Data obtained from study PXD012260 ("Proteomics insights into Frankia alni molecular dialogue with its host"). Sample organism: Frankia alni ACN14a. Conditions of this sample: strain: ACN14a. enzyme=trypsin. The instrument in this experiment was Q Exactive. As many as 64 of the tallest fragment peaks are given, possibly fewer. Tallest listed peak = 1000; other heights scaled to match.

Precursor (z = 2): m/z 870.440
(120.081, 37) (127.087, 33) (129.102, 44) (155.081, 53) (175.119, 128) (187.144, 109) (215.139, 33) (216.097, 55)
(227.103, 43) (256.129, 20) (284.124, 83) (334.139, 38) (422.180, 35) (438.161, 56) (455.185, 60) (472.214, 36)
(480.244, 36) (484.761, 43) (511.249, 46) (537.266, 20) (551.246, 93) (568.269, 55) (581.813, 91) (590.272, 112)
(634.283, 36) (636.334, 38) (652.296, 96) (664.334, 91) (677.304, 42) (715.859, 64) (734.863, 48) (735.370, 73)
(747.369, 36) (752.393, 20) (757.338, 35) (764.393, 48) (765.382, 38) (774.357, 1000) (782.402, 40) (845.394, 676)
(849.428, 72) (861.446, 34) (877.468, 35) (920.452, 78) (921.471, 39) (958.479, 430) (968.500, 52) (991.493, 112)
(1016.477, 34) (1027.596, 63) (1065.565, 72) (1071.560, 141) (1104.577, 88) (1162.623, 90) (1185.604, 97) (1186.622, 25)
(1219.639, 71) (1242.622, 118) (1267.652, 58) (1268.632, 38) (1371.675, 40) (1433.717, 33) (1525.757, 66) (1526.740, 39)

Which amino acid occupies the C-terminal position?
Residue: arginine (R).

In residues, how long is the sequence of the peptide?
17 residues.

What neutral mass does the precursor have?
1738.865 Da, the result of (m/z minus 1.00728) times 2.

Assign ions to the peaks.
[(175.119, "y1"), (422.180, "y3"), (590.272, "y5"), (677.304, "y6"), (774.357, "y7"), (845.394, "y8"), (958.479, "y9"), (1071.560, "y10"), (1185.604, "y11"), (1242.622, "y12"), (1371.675, "y13"), (734.863, "y14^2"), (1525.757, "y15"), (215.139, "b2"), (782.402, "b8"), (757.338, "y7-17"), (480.244, "b5-18"), (537.266, "b6-18"), (652.296, "b7-17"), (764.393, "b8-18"), (765.382, "b8-17"), (877.468, "b9-18"), (187.144, "a2"), (861.446, "p-18^2"), (127.087, "int GP-28"), (155.081, "int GP"), (227.103, "int PE"), (256.129, "int APS"), (284.124, "int GPE"), (511.249, "int PEGNL"), (735.370, "y14^2+i")]

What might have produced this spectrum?
TLGPEGNLLAPSPASC(cam)R
Estimated confidence: firm

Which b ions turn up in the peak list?
b2 and b8.

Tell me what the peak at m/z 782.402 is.
The peak at m/z 782.402 is b8: the first 8 residues (TLGPEGNL), charge 1+.

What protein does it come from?
Glutamate synthase, large subunit (gltB, Q0RFY3), residues 555 to 571.

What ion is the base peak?
The peak at m/z 774.357 comes from y7, that is, the last 7 residues (PSPASCR), charge 1+.